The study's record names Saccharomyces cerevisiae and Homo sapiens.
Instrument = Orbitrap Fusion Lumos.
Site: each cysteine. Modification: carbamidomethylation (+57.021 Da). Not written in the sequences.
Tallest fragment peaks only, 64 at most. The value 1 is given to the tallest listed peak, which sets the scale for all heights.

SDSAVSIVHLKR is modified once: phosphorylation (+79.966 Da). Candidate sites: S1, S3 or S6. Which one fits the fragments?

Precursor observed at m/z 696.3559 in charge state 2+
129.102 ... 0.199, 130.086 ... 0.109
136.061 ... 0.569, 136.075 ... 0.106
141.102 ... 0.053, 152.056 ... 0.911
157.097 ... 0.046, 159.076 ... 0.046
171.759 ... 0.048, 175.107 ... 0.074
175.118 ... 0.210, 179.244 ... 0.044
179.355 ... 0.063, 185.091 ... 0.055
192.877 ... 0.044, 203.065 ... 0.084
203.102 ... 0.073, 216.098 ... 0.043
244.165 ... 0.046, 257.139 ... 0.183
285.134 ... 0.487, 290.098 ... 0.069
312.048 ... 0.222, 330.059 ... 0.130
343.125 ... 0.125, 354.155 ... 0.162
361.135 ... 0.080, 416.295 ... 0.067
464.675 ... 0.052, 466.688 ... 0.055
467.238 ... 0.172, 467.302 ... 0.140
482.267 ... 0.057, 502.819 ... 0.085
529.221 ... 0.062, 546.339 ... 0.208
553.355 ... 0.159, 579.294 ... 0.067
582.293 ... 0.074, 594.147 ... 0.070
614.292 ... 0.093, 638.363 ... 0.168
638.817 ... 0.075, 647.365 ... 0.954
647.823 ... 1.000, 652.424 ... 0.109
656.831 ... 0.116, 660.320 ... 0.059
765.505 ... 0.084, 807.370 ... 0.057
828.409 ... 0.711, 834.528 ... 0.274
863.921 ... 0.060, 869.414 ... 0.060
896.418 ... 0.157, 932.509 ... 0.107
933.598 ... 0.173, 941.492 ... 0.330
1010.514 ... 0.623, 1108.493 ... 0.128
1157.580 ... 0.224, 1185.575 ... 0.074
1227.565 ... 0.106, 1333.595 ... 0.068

SDSAVS[Phospho]IVHLKR, modified at S6. Judged by b3+ at 290.098, b4+ at 361.135 and y7+ at 932.509, the fit is to S6 and not to S3. The assignment to S6 agrees with b2+ at 203.065, b4+ at 361.135 and y7+ at 932.509, while the assignment to S1 does not.

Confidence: 99%
Matched peaks: 175.118 [y1+]; 416.295 [y3+]; 553.355 [y4+]; 652.424 [y5+]; 765.505 [y6+]; 932.509 [y7+]; 203.065 [b2+]; 290.098 [b3+]; 361.135 [b4+]; 834.528 [y7-H3PO4+]; 933.598 [y8-H3PO4+]; 467.302 [y8-H3PO4++]; 502.819 [y9-H3PO4++]; 546.339 [y10-H3PO4++]; 343.125 [b4-H2O+]; 529.221 [b6-H3PO4+]; 647.365 [precursor-H3PO4++]